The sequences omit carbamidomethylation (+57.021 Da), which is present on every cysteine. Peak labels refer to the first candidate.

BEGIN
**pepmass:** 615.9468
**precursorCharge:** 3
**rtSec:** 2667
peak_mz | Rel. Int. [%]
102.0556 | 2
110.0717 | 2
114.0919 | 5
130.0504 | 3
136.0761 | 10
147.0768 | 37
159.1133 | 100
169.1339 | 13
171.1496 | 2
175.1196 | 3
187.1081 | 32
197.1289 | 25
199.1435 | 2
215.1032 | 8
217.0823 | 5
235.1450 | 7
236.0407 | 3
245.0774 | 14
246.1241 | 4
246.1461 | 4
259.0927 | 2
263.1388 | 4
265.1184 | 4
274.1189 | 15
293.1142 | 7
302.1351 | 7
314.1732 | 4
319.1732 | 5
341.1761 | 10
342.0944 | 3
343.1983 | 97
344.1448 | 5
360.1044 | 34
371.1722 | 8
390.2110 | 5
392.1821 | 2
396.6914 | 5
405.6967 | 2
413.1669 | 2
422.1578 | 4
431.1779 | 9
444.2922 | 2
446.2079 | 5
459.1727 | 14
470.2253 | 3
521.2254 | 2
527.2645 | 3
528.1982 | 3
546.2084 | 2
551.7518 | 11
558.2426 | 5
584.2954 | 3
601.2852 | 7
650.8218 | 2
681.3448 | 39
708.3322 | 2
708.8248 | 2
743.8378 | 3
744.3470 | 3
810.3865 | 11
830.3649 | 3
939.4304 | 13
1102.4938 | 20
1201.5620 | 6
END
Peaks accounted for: 175.1196 y1 +R, 319.1732 y3 +GS, 390.2110 y4 +A, 527.2645 y5 +H, 584.2954 y6 +G, 681.3448 y7 +P, 341.1761 y7^2, 810.3865 y8 +E, 405.6967 y8^2, 939.4304 y9 +E, 1102.4938 y10 +Y, 551.7518 y10^2, 1201.5620 y11 +V, 601.2852 y11^2, 650.8218 y12^2 +V, 708.3322 y13^2 +D, 830.3649 y15^2 +DE, 187.1081 b2 +SV, 302.1351 b3 +D, 431.1779 b4 +E, 546.2084 b5 +D, 744.3470 b7 +VV, 396.6914 y8-H2O^2, 413.1669 b4-H2O, 528.1982 b5-H2O, 159.1133 a2, 171.1496 internal VV-CO, 199.1435 internal VV, 215.1032 internal VD, 217.0823 internal DE-CO, 235.1450 internal VY-CO, 245.0774 internal DE, 259.0927 internal EE, 263.1388 internal VY, 265.1184 internal YE-CO, 293.1142 internal YE, 314.1732 internal DVV, 342.0944 internal DED-H2O, 344.1448 internal VDE, 360.1044 internal DED, 392.1821 internal VYE, 422.1578 internal YEE, 459.1727 internal VDED, 521.2254 internal VYEE, 102.0556 Imm-E, 110.0717 Imm-H, 136.0761 Imm-Y
Possible peptides:
1. SVDEDVVYEEPGHAGSR, probability 99%
Modified residues: none
Calculated monoisotopic mass: 1844.8177 Da
Error: +0.5 ppm
Share of listed intensity explained: 66%
Cleavages seen: 14 of 16

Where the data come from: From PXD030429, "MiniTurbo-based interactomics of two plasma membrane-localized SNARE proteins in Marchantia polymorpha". The material is from Marchantia polymorpha. Proteins were cut into peptides with trypsin. Mass spectrometer: Q Exactive. Fragmentation method: HCD.